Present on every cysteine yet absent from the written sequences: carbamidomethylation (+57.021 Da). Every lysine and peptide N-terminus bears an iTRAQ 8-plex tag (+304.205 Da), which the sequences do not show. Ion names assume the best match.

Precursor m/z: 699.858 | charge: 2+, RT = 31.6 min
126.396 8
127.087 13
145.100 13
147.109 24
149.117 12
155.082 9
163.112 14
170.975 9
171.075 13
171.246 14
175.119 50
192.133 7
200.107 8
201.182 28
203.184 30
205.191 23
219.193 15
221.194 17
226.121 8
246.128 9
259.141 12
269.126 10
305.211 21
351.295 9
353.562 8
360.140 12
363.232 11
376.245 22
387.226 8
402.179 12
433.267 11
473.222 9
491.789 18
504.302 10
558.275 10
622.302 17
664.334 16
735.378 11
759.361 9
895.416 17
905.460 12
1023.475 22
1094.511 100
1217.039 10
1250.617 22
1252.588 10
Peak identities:
- 175.119: y_1
- 259.141: y_2-NH3
- 305.211: whole tag
- 376.245: b_1
- 402.179: internal-QCI
- 504.302: b_2
- 622.302: y_5
- 664.334: b_3
- 735.378: y_6
- 895.416: y_7
- 1023.475: y_8
Likeliest peptide: AQCIQSMTR
Posterior probability: 0.98
Calculated monoisotopic mass: 1397.7062 Da | Bond coverage: 5 of 8 | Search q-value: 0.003 | From protein: Septin 4 (SEPTIN4, A0A8C2PDK7) | Protein positions: 508-516 | Order not shown by the fragments: Q5-T8

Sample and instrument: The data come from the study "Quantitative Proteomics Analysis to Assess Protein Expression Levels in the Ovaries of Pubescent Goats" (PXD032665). In terms of species, the sample is from Capra hircus. Conditions of this sample: strain: Anhui white goat; material: ovary; itraq mix: prepubertal and pubertal ovaries. Proteins were digested with trypsin. MS instrument: Q Exactive HF.